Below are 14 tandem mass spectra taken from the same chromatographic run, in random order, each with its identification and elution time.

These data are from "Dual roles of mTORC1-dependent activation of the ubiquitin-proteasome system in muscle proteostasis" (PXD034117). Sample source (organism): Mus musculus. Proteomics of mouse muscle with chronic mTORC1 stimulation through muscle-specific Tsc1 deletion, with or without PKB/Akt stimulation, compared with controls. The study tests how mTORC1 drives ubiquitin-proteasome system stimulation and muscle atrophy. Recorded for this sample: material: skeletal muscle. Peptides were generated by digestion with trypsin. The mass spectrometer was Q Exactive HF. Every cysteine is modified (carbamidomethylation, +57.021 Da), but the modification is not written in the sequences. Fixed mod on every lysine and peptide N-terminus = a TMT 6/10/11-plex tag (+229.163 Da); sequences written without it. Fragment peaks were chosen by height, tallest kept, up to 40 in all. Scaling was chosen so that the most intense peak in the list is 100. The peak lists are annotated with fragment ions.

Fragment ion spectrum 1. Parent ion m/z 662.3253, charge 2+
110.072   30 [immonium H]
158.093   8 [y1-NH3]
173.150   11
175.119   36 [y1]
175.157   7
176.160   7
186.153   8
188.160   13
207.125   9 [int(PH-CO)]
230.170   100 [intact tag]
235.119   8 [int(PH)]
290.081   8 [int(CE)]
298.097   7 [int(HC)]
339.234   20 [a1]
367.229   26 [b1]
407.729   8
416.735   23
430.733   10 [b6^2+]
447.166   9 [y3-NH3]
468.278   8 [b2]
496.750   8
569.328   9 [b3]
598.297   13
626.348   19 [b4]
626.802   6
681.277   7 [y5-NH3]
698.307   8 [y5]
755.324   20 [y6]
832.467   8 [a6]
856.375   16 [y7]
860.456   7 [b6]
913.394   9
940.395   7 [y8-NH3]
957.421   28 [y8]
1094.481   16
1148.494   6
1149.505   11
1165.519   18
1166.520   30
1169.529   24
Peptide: HTTGPHCER - 0.99
RT (min): 9.2

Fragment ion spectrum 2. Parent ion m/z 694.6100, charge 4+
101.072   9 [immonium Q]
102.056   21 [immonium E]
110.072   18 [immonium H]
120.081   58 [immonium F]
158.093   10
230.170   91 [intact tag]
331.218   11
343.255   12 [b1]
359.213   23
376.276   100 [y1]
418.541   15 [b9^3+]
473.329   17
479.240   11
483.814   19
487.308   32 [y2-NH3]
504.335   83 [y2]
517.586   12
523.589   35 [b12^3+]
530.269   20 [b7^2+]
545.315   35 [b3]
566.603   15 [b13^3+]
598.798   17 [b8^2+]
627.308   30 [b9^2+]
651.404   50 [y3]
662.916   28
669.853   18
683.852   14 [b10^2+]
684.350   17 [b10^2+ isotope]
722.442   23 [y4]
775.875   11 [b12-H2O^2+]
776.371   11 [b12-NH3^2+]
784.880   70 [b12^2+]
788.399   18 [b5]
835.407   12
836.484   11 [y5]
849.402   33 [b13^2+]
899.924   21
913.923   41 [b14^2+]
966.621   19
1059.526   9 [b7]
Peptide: LSDQDRDHGLSDEELNAFQK - 0.99
RT (min): 49.3

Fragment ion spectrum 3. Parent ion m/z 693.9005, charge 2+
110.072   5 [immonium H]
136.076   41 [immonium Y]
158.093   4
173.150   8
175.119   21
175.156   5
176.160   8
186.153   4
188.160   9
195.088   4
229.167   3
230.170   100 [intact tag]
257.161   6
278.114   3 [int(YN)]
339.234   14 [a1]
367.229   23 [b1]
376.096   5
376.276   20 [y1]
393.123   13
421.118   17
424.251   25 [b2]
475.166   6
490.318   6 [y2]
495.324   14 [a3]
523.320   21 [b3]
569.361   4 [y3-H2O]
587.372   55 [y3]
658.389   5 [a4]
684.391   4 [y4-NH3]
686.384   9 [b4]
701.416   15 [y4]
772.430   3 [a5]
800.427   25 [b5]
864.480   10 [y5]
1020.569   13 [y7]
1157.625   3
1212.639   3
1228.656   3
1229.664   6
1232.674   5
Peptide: HGVYNPNK - 0.99
RT (min): 24.2

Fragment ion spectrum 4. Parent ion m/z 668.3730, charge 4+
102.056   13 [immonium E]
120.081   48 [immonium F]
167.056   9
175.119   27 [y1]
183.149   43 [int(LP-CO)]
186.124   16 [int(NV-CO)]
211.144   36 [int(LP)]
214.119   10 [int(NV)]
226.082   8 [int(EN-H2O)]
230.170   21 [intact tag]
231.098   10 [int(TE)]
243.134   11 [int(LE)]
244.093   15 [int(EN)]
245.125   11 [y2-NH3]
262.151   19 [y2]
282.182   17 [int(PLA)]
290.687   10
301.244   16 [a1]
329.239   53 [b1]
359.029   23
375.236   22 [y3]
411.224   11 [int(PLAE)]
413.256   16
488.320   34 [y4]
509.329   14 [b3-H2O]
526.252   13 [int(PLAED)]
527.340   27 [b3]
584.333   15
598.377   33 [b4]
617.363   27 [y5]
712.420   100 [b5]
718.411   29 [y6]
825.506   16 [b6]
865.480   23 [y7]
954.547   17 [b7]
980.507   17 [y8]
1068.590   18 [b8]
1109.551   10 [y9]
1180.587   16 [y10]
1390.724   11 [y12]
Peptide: VPTANLENVLPLAEDFTEILSR - 0.99
RT (min): 99.7

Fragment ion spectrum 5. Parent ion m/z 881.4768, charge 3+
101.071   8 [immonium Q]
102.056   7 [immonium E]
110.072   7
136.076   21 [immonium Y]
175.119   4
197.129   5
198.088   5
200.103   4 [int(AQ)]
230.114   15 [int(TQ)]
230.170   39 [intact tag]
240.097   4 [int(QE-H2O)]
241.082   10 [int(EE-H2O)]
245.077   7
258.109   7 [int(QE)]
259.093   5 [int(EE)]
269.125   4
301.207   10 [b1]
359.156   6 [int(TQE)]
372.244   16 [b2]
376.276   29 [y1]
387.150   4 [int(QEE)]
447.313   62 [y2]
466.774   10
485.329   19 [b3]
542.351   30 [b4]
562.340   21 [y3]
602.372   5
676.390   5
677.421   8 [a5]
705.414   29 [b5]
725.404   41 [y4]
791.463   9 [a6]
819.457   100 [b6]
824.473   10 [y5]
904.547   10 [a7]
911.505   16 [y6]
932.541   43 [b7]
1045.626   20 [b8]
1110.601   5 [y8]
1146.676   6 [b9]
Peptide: AALGYNILTQEEAQSVYDAK - 0.99
RT (min): 76.1

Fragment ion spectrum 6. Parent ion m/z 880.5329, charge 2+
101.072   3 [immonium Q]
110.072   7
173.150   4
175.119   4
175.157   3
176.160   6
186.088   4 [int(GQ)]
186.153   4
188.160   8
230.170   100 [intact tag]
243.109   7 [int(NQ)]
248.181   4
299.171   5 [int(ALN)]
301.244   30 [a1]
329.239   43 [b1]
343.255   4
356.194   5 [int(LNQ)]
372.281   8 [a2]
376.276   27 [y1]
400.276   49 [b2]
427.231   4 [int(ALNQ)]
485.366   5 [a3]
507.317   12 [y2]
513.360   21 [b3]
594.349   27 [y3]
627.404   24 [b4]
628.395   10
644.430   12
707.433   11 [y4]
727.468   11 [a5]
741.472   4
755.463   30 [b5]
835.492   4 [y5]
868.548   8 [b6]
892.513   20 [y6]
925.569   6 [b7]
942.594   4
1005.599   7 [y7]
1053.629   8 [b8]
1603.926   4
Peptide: VALNQIGQISMK - 0.99
RT (min): 69.4

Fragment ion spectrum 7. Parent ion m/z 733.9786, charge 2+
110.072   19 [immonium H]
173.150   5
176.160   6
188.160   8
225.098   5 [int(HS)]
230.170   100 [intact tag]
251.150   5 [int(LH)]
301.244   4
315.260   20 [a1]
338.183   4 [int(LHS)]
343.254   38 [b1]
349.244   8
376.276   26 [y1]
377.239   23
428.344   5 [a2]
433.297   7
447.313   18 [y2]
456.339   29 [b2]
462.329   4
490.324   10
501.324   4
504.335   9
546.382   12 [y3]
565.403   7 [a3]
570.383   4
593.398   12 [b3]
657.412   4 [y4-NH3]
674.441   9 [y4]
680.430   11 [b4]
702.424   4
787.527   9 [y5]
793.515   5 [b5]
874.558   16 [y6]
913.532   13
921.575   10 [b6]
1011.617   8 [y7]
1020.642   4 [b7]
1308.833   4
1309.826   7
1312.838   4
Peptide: LLHSLQVAK - 0.99
RT (min): 51.5

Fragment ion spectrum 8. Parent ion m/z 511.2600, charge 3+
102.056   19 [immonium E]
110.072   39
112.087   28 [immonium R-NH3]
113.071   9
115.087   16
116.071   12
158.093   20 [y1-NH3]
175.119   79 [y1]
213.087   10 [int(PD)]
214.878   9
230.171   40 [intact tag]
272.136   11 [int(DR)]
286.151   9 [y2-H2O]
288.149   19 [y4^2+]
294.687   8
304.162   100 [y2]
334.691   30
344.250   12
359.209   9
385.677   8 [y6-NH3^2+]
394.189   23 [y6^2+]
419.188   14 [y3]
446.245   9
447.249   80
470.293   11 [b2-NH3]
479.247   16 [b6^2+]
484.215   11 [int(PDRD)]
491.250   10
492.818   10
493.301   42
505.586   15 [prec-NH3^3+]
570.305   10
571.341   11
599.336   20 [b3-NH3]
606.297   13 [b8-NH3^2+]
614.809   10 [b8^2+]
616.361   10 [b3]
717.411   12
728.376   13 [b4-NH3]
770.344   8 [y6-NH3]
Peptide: RTEEPDRDER - 0.99
RT (min): 11.0

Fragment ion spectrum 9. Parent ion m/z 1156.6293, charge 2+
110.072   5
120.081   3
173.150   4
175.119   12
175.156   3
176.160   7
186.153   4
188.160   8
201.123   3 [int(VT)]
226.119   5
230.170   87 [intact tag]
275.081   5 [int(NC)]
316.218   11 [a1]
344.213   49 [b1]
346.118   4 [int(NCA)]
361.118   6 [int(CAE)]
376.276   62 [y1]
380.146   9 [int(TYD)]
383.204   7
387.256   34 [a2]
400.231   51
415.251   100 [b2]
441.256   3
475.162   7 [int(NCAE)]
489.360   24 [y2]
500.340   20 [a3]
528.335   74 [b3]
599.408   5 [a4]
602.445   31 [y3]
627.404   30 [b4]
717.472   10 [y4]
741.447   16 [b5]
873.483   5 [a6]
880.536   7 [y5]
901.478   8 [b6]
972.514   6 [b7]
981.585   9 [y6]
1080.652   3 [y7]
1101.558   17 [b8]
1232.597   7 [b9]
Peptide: NAIVNCAEMVTYDIIK - 0.99
RT (min): 89.2

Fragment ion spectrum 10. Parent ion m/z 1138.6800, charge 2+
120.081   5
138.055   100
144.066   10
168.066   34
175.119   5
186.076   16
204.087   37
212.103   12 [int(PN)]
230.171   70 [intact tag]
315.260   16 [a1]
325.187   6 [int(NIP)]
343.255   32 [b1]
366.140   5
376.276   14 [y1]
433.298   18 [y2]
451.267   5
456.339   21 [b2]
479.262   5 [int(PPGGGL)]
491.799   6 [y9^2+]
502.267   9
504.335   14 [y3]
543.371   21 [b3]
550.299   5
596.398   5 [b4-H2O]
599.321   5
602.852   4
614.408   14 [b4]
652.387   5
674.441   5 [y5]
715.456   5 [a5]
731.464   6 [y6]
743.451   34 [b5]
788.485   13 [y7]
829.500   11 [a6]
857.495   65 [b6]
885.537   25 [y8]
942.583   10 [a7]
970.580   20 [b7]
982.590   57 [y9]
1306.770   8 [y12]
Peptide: ILSAENIPNLPPGGGLAGK - 0.99
RT (min): 75.1

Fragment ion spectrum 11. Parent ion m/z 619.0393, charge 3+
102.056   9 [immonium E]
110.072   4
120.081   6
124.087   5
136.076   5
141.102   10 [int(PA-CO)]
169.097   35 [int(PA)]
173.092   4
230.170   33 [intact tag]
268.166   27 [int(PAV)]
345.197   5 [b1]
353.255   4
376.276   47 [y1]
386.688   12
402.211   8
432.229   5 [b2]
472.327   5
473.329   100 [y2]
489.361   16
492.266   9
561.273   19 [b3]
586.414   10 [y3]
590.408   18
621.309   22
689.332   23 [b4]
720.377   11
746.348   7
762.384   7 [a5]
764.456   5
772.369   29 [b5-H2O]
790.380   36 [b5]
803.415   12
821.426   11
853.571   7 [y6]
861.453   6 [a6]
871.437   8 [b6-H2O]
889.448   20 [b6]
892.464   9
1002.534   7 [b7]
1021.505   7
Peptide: DSEQTVIPAVIPK - 0.99
RT (min): 67.8

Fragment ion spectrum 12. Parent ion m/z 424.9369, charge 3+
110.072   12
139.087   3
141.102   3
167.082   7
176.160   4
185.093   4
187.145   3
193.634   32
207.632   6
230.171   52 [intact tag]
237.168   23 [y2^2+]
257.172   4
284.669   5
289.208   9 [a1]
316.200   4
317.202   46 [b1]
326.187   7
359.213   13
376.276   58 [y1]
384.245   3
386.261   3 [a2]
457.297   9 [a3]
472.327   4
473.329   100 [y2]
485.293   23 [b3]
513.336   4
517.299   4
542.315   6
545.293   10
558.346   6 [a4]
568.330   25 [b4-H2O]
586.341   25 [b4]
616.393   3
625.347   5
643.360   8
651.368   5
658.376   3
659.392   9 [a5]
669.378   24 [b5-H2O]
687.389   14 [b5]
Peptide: SPATTLPK - 0.99
RT (min): 38.9

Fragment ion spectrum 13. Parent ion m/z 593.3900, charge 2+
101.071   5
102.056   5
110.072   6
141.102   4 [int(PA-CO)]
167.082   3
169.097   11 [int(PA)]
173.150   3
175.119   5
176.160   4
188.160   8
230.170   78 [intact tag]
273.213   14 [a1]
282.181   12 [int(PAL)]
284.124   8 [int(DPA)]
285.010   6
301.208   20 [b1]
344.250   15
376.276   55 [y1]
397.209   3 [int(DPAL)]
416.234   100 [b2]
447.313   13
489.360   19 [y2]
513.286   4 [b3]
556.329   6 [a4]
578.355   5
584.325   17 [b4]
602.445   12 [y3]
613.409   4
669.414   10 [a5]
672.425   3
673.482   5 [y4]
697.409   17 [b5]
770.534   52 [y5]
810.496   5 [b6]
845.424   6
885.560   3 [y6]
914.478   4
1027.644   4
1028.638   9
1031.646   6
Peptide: ADPALIK - 0.90
RT (min): 46.8

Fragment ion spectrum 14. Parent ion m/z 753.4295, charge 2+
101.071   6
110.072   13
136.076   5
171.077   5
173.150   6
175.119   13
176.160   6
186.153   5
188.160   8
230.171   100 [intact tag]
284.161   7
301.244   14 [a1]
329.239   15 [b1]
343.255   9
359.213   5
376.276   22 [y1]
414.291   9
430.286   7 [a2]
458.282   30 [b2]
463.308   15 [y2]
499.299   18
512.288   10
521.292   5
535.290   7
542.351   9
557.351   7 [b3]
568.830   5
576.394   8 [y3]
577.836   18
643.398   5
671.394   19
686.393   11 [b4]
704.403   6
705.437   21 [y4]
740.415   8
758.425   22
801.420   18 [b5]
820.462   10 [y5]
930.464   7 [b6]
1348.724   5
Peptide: VEVEDEISK - 0.99
RT (min): 44.1